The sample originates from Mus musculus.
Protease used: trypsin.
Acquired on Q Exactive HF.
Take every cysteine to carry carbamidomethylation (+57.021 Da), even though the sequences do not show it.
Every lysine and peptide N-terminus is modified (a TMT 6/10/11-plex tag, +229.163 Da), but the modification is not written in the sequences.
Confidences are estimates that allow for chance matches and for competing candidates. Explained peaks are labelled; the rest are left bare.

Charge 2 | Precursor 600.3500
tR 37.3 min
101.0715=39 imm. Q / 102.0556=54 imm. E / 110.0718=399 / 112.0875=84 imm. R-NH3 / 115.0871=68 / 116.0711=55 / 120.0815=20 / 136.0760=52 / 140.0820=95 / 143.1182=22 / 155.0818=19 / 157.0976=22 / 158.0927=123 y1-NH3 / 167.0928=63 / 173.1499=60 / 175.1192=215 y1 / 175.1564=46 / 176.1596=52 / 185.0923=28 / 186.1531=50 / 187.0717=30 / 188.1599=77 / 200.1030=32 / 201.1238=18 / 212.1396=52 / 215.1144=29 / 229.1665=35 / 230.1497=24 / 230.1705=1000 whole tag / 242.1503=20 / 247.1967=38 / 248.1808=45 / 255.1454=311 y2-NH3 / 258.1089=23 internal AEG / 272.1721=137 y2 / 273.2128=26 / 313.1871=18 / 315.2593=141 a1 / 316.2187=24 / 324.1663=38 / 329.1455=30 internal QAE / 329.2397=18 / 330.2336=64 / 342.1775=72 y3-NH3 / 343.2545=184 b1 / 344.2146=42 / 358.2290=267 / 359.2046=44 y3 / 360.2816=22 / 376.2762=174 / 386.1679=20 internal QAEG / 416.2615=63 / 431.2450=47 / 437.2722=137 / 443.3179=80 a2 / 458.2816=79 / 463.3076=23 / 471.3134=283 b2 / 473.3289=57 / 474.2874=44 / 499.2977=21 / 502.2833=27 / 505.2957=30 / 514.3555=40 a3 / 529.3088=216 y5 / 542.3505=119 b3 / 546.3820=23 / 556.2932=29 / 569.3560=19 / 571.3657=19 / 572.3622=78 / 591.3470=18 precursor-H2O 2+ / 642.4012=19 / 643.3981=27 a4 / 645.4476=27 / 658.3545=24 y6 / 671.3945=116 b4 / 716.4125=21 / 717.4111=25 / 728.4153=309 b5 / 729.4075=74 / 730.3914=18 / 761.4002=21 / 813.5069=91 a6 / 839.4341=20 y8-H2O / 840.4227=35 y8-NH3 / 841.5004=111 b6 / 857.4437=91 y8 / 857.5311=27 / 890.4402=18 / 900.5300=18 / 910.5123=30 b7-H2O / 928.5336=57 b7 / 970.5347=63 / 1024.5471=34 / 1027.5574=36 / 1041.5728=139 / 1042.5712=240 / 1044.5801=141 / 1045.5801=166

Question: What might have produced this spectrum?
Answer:
* LQAEGLSPR [0.90]

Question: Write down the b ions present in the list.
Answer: b1, b2, b3, b4, b5, b6 and b7.

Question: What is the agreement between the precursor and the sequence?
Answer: Since the calculated m/z is 600.3509, the error works out to -1.5 ppm.

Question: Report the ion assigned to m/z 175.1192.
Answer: The m/z 175.1192 peak is y1, meaning the last residue (R), charge 1+.

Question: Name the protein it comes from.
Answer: Carbonyl reductase [NADPH] 1 (Cbr1, P48758), residues 50 to 58 (other genes whose proteins hold it: 1).